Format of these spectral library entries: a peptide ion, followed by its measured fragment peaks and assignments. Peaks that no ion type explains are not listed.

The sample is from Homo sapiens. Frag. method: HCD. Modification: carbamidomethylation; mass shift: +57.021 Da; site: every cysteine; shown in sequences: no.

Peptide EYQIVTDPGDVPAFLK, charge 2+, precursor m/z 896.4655
• 120.081 → 4 imm. F
• 129.103 → 5 y1-H2O
• 136.076 → 5 imm. Y
• 147.113 → 5 y1
• 197.129 → 4 internal VP
• 201.124 → 4 internal VT
• 214.155 → 4 internal QI-CO
• 242.150 → 5 internal QI
• 275.103 → 20 b2-H2O
• 292.130 → 14 internal YQ
• 316.164 → 5 internal PAF
• 403.162 → 48 b3-H2O
• 421.173 → 49 b3
• 506.264 → 3 a4
• 516.246 → 17 b4-H2O
• 534.255 → 26 b4
• 575.357 → 57 y5
• 633.325 → 11 b5
• 674.424 → 16 y6
• 943.527 → 100 y9
• 1058.560 → 14 y10
• 1159.603 → 38 y11
• 1258.672 → 29 y12
• 1371.743 → 17 y13
Probability correct: 0.99